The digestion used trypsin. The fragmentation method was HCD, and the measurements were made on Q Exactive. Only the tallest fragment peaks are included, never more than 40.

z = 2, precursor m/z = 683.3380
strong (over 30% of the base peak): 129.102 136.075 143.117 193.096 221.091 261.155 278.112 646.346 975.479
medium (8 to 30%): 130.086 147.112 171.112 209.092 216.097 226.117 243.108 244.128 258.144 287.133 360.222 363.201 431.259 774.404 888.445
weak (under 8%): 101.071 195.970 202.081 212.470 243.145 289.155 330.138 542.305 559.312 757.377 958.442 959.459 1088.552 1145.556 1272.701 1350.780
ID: GYGLSNQSQAVNK
Probability: 0.99
Mods: none
Precursor error: -5.1 ppm
Matched intensity: 88%
Bonds covered: 11 of 12
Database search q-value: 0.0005
Precursor neutral mass: 1364.661 Da
Order taken from the database: G1-Y2
Explained peaks:
101.07: immonium Q
129.10: y1-H2O
130.09: y1-NH3
136.08: immonium Y
143.12: internal-GL-CO
147.11: y1
171.11: internal-GL
193.10: a2
202.08: internal-SN
216.10: internal-QS
221.09: b2
243.11: internal-NQ
243.15: y2-H2O
244.13: y2-NH3
258.14: internal-GLS
261.16: y2
278.11: b3
287.13: internal-SQA
330.14: internal-SNQ
360.22: y3
431.26: y4
559.31: y5
646.35: y6
757.38: y7-NH3
774.40: y7
888.45: y8
958.44: y9-NH3
975.48: y9
1088.55: y10